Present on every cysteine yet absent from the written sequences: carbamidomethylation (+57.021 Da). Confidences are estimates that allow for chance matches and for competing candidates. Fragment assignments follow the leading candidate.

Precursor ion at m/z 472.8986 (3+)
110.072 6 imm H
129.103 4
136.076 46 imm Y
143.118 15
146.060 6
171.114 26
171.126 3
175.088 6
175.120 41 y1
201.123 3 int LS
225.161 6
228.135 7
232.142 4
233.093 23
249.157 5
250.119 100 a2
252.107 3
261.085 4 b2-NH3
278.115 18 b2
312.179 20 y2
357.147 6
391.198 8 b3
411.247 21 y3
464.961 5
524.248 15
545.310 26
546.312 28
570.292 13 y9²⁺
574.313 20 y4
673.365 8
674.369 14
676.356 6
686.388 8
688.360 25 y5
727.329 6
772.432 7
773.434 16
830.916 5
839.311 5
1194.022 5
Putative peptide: NYLSNHNYVHR (prob. 99%)
Modified residues: none
Theoretical neutral mass: 1415.6694 Da
Precursor error: +3.2 ppm
Source protein: Ephrin type-A receptor 1 (EPHA1, P21709)
Protein's organism: Homo sapiens
Measured neutral mass: 1415.674 Da
Order not fixed by the main ion series: N1-Y2, S4-H6

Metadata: Sample: Homo sapiens. Fragmentation | HCD.